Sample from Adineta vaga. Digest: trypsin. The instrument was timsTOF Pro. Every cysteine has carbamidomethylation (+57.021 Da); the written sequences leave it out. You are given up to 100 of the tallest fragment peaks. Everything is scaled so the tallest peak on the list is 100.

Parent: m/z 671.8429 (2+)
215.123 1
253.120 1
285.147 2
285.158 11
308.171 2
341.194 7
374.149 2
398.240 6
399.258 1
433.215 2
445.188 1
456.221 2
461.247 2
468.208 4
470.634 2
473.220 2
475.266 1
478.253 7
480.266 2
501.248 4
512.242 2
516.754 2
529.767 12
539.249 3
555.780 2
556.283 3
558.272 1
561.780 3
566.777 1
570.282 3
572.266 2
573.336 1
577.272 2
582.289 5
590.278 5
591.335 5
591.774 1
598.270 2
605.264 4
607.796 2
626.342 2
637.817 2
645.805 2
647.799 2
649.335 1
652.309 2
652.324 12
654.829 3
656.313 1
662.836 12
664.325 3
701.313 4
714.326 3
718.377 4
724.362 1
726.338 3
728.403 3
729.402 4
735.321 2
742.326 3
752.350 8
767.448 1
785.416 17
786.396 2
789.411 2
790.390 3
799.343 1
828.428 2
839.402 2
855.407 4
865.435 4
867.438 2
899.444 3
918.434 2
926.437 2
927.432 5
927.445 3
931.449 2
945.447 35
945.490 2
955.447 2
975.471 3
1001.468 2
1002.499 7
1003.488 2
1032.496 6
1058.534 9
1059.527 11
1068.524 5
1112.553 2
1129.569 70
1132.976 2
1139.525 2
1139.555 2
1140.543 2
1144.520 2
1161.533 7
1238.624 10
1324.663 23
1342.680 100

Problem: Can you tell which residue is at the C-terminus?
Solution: K, that is, lysine.

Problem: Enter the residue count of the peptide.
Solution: The peptide is 12 residues long.

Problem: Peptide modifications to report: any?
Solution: No, none.

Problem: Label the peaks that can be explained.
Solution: 341.194 = y_3, 478.253 = y_4, 591.335 = y_5, 728.403 = y_6, 785.416 = y_7, 945.447 = y_8, 1058.534 = y_9, 529.767 = y_9(2+), 1129.569 = y_10, 285.158 = b_3, 398.240 = b_4, 558.272 = b_5, 752.350 = b_7, 865.435 = b_8, 1002.499 = b_9, 1139.555 = b_10, 570.282 = b_10(2+), 1112.553 = y_10-17, 598.270 = b_6-17, 735.321 = b_7-17, 590.278 = b_11-17(2+), 662.836 = prec-18(2+), 1342.680 = prec, 308.171 = internal GHL

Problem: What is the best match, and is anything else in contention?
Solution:
- NVAICGHLHHGK 99%

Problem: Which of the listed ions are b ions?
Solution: b3, b4, b5, b7, b8, b9 and b10.

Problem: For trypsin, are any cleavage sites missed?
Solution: Zero.